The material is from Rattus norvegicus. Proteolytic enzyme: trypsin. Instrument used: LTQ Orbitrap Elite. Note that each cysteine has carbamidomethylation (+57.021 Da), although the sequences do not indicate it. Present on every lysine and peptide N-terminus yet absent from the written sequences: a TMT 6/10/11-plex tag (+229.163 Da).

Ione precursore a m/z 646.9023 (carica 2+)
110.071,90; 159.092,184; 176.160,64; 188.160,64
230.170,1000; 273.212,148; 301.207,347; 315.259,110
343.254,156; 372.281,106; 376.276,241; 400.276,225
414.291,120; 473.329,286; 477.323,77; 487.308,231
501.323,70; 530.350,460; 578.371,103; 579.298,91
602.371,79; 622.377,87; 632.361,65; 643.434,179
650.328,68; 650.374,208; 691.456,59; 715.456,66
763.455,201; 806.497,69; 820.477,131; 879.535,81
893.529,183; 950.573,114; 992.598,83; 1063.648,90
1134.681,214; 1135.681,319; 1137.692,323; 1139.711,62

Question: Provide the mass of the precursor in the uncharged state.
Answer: Neutral mass = 2 × (m/z − 1.00728) = 1291.790 Da.

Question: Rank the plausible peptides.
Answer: AVSYLGPK
Assignment confidence: confident

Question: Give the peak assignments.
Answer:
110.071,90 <?>; 159.092,184 <?>; 176.160,64 <?>; 188.160,64 <?>
230.170,1000 <tag ion>; 273.212,148 <a1>; 301.207,347 <b1>; 315.259,110 <?>
343.254,156 <?>; 372.281,106 <a2>; 376.276,241 <y1>; 400.276,225 <b2>
414.291,120 <?>; 473.329,286 <y2>; 477.323,77 <?>; 487.308,231 <b3>
501.323,70 <?>; 530.350,460 <y3>; 578.371,103 <?>; 579.298,91 <?>
602.371,79 <?>; 622.377,87 <a4>; 632.361,65 <b4-H2O>; 643.434,179 <y4>
650.328,68 <?>; 650.374,208 <b4>; 691.456,59 <?>; 715.456,66 <?>
763.455,201 <b5>; 806.497,69 <y5>; 820.477,131 <b6>; 879.535,81 <?>
893.529,183 <y6>; 950.573,114 <?>; 992.598,83 <y7>; 1063.648,90 <?>
1134.681,214 <?>; 1135.681,319 <?>; 1137.692,323 <?>; 1139.711,62 <?>

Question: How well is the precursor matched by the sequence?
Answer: The theoretical m/z is 646.9026, which gives an error of -0.4 ppm.

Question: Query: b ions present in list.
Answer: b1, b2, b3, b4, b5 and b6.

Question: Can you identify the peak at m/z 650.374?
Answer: Peak at m/z 650.374, assigned b4: the first 4 residues (AVSY), charge 1+.